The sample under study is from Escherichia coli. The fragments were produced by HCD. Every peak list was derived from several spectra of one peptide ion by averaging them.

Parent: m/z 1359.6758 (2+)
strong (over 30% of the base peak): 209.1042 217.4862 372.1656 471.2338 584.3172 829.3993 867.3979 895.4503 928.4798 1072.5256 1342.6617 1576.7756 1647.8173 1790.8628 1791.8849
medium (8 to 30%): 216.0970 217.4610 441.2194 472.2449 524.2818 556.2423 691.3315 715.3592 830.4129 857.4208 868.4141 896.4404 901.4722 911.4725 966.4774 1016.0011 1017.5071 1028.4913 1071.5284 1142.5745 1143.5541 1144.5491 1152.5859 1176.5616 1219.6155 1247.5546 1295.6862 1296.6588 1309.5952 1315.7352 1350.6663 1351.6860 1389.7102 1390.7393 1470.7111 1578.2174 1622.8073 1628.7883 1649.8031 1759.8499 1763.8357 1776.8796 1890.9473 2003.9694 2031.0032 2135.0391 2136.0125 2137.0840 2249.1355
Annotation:
y13: 1576.7756
b3: 372.1656
b5: 584.3172
y15 isotope: 1791.8849
b2: 209.1042
b4: 471.2338
y14: 1647.8173
y15: 1790.8628
b8: 928.4798
y7: 895.4503
b7: 829.3993
b6: 715.3592
b4 isotope: 472.2449
b10: 1142.5745
y18 isotope: 2136.0125
b9: 1071.5284
y17: 2003.9694
y4: 524.2818
prec-18^2: 1350.6663
y18: 2135.0391
y11: 1351.6860
b7 isotope: 830.4129
y7 isotope: 896.4404
First choice: AHYVLMNVE[Methyl]APQEVIDELETTFR
Estimated confidence: secure
Also possible: nothing close
PTMs: methylation on E9; Elemental formula: C121H188N30O39S; Matched intensity: 50%; Backbone bonds with an ion: 12 of 22; From protein: Small ribosomal subunit protein bS6 (rpsF, P02358); Location: 57-79; Order not shown by the fragments: A1-H2, P11-Q12, E13-D16, E17-E19, T20-R23